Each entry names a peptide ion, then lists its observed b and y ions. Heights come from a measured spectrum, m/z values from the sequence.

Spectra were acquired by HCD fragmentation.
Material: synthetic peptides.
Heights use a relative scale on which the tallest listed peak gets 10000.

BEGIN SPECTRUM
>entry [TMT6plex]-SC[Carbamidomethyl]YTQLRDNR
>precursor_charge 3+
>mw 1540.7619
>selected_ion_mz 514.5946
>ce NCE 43
#1 175.119, 3301 [y1]
#2 289.162, 10000 [y2]
#3 317.202, 1200 [b1]
#4 337.191, 100 [y5²⁺]
#5 401.220, 200 [y6²⁺]
#6 404.189, 1000 [y3]
#7 451.744, 200 [y7²⁺]
#8 477.233, 5601 [b2]
#9 533.275, 300 [y8²⁺]
#10 569.797, 700 [b7²⁺]
#11 613.291, 500 [y9²⁺]
#12 627.311, 2200 [b8²⁺]
#13 640.296, 1801 [b3]
#14 684.332, 700 [b9²⁺]
#15 741.344, 800 [b4]
#16 869.402, 600 [b5]
#17 982.487, 200 [b6]
END SPECTRUM

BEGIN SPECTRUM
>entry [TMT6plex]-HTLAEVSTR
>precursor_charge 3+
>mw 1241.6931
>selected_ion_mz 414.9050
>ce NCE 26
#1 175.119, 2600 [y1]
#2 184.118, 600 [b1²⁺]
#3 231.637, 500 [y4²⁺]
#4 234.642, 2600 [b2²⁺]
#5 276.167, 600 [y2]
#6 291.184, 2700 [b3²⁺]
#7 326.703, 3101 [b4²⁺]
#8 363.199, 4900 [y3]
#9 367.229, 2900 [b1]
#10 391.224, 2400 [b5²⁺]
#11 462.267, 6099 [y4]
#12 468.277, 5801 [b2]
#13 534.798, 400 [b8²⁺]
#14 581.361, 1500 [b3]
#15 591.310, 5698 [y5]
#16 652.398, 1400 [b4]
#17 662.347, 10000 [y6]
#18 775.431, 900 [y7]
#19 781.441, 1200 [b5]
END SPECTRUM

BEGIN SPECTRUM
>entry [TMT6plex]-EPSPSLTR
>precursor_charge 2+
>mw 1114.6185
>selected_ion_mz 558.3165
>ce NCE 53
#1 175.119, 7998 [y1]
#2 276.167, 1000 [y2]
#3 359.213, 10000 [b1]
#4 389.251, 500 [y3]
#5 456.266, 2300 [b2]
#6 476.283, 500 [y4]
#7 543.298, 4800 [b3]
#8 573.336, 800 [y5]
#9 640.350, 100 [b4]
#10 660.367, 200 [y6]
#11 727.382, 500 [b5]
#12 757.420, 700 [y7]
END SPECTRUM

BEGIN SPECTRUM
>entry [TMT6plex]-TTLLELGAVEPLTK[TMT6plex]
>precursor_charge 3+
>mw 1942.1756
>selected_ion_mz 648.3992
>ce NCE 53
#1 331.218, 2200 [b1]
#2 376.276, 3601 [y1]
#3 432.266, 5601 [b2]
#4 477.323, 5801 [y2]
#5 545.350, 10000 [b3]
#6 590.407, 2000 [y3]
#7 658.434, 6899 [b4]
#8 687.460, 2200 [y4]
#9 787.476, 9399 [b5]
#10 816.503, 100 [y5]
#11 900.560, 700 [b6]
#12 957.582, 1200 [b7]
#13 1028.619, 100 [b8]
END SPECTRUM

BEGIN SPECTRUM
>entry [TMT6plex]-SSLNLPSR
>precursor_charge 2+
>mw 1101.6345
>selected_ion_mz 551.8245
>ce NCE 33
#1 175.119, 8809 [y1]
#2 262.151, 476 [y2]
#3 317.202, 2500 [b1]
#4 350.211, 357 [y6²⁺]
#5 359.204, 3572 [y3]
#6 404.234, 2024 [b2]
#7 472.288, 1071 [y4]
#8 517.318, 2620 [b3]
#9 586.331, 1310 [y5]
#10 631.361, 10000 [b4]
#11 699.415, 833 [y6]
#12 744.445, 7739 [b5]
#13 786.447, 1666 [y7]
#14 841.498, 238 [b6]
#15 928.530, 1428 [b7]
END SPECTRUM

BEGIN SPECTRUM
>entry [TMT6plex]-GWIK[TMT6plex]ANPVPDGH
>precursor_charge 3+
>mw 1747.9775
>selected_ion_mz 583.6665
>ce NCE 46
#1 156.077, 7100 [y1]
#2 213.098, 4199 [y2]
#3 287.192, 1200 [b1]
#4 328.125, 1500 [y3]
#5 425.178, 1801 [y4]
#6 472.310, 3799 [b4²⁺]
#7 473.271, 2400 [b2]
#8 507.829, 3000 [b5²⁺]
#9 564.850, 10000 [b6²⁺]
#10 586.355, 1400 [b3]
#11 613.377, 1000 [b7²⁺]
#12 662.911, 200 [b8²⁺]
#13 1128.693, 200 [b6]
END SPECTRUM

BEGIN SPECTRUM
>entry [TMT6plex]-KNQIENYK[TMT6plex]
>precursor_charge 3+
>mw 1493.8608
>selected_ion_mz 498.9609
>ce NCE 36
#1 236.658, 2791 [b2²⁺]
#2 300.687, 1395 [b3²⁺]
#3 376.276, 10000 [y1]
#4 472.308, 8140 [b2]
#5 539.339, 3721 [y2]
#6 569.309, 465 [y7²⁺]
#7 600.367, 9766 [b3]
#8 653.382, 4883 [y3]
#9 713.451, 698 [b4]
#10 782.425, 7207 [y4]
#11 895.509, 930 [y5]
END SPECTRUM

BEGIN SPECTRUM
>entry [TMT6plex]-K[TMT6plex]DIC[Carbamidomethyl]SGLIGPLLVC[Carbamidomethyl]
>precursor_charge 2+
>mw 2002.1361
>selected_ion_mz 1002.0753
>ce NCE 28
#1 179.048, 811 [y1]
#2 278.117, 1216 [y2]
#3 391.201, 676 [y3]
#4 587.428, 135 [b1]
#5 601.338, 1216 [y5]
#6 616.857, 1081 [b7²⁺]
#7 658.359, 2568 [y6]
#8 673.399, 3513 [b8²⁺]
#9 701.910, 2568 [b9²⁺]
#10 750.436, 540 [b10²⁺]
#11 771.443, 540 [y7]
#12 806.978, 8110 [b11²⁺]
#13 815.539, 135 [b3]
#14 863.521, 10000 [b12²⁺]
#15 913.055, 7163 [b13²⁺]
#16 1062.602, 135 [b5]
#17 1119.623, 135 [b6]
#18 1232.707, 1081 [b7]
#19 1345.791, 2297 [b8]
#20 1402.813, 811 [b9]
#21 1612.950, 135 [b11]
END SPECTRUM

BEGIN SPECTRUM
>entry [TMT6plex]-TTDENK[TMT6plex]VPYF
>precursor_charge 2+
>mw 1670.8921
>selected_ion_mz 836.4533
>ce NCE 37
#1 329.150, 900 [y2]
#2 331.218, 1300 [b1]
#3 426.202, 1100 [y3]
#4 432.266, 600 [b2]
#5 525.271, 200 [y4]
#6 547.292, 4299 [b3]
#7 574.322, 10000 [b6²⁺]
#8 623.856, 6401 [b7²⁺]
#9 672.382, 800 [b8²⁺]
#10 676.335, 1300 [b4]
#11 753.914, 900 [b9²⁺]
#12 790.378, 1801 [b5]
#13 882.529, 300 [y5]
#14 996.572, 300 [y6]
#15 1125.614, 800 [y7]
#16 1147.636, 1600 [b6]
#17 1246.704, 700 [b7]
#18 1341.689, 300 [y9]
END SPECTRUM

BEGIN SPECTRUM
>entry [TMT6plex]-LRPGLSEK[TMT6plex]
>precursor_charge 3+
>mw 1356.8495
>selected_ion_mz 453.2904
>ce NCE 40
#1 250.181, 1500 [b2²⁺]
#2 253.163, 700 [y2²⁺]
#3 327.218, 700 [b4²⁺]
#4 343.254, 2500 [b1]
#5 376.276, 9800 [y1]
#6 427.276, 500 [b6²⁺]
#7 430.258, 700 [y6²⁺]
#8 491.798, 1100 [b7²⁺]
#9 499.355, 500 [b2]
#10 505.318, 3999 [y2]
#11 592.350, 10000 [y3]
#12 653.430, 300 [b4]
#13 705.434, 1600 [y4]
#14 762.456, 1400 [y5]
#15 859.509, 3501 [y6]
#16 982.588, 600 [b7]
END SPECTRUM

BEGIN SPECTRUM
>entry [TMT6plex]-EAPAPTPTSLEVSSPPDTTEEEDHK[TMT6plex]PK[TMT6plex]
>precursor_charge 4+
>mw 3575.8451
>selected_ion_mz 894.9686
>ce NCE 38
#1 359.213, 800 [b1]
#2 376.276, 900 [y1]
#3 430.250, 2300 [b2]
#4 473.328, 5000 [y2]
#5 484.326, 2600 [y4²⁺]
#6 527.303, 800 [b3]
#7 598.340, 7900 [b4]
#8 628.663, 700 [y12³⁺]
#9 661.014, 2500 [y13³⁺]
#10 670.882, 500 [y7²⁺]
#11 735.404, 500 [y8²⁺]
#12 796.440, 10000 [b6]
#13 830.586, 900 [y3]
#14 836.451, 1899 [y10²⁺]
#15 895.460, 1801 [y20³⁺]
#16 942.491, 2300 [y12²⁺]
#17 967.645, 2100 [y4]
#18 991.018, 6499 [y13²⁺]
#19 994.541, 700 [b8]
#20 1034.534, 1700 [y14²⁺]
#21 1078.050, 1600 [y15²⁺]
#22 1081.573, 1100 [b9]
#23 1127.584, 500 [y16²⁺]
#24 1211.715, 600 [y6]
#25 1323.699, 900 [b11]
END SPECTRUM

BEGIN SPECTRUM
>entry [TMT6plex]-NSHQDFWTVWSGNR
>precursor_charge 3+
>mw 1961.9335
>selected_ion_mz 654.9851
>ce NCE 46
#1 175.119, 3701 [y1]
#2 284.656, 2200 [b3²⁺]
#3 289.162, 300 [y2]
#4 344.213, 6099 [b1]
#5 346.183, 1000 [y3]
#6 348.685, 3501 [b4²⁺]
#7 406.198, 10000 [b5²⁺]
#8 431.245, 10000 [b2]
#9 433.215, 2600 [y4]
#10 479.733, 300 [b6²⁺]
#11 568.304, 6802 [b3]
#12 619.295, 3000 [y5]
#13 696.363, 700 [b4]
#14 718.363, 1700 [y6]
#15 811.390, 2300 [b5]
#16 819.411, 1899 [y7]
#17 958.458, 300 [b6]
#18 1005.490, 600 [y8]
#19 1152.558, 100 [y9]
END SPECTRUM

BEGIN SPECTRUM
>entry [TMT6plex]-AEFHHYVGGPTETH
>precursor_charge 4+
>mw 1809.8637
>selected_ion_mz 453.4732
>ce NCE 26
#1 156.077, 2600 [y1]
#2 257.124, 2200 [y2]
#3 292.637, 6401 [y5²⁺]
#4 321.148, 600 [y6²⁺]
#5 338.838, 300 [b6³⁺]
#6 349.659, 100 [y7²⁺]
#7 357.692, 400 [b4²⁺]
#8 371.861, 400 [b7³⁺]
#9 386.167, 1300 [y3]
#10 390.868, 1500 [b8³⁺]
#11 409.875, 1000 [b9³⁺]
#12 426.222, 10000 [b5²⁺]
#13 430.250, 800 [b2]
#14 475.909, 100 [b11³⁺]
#15 487.215, 3501 [y4]
#16 507.753, 7598 [b6²⁺]
#17 557.288, 1700 [b7²⁺]
#18 577.318, 400 [b3]
#19 584.267, 900 [y5]
#20 585.798, 2100 [b8²⁺]
#21 614.309, 6099 [b9²⁺]
#22 641.289, 200 [y6]
#23 698.310, 800 [y7]
#24 714.377, 1700 [b4]
#25 851.436, 100 [b5]
END SPECTRUM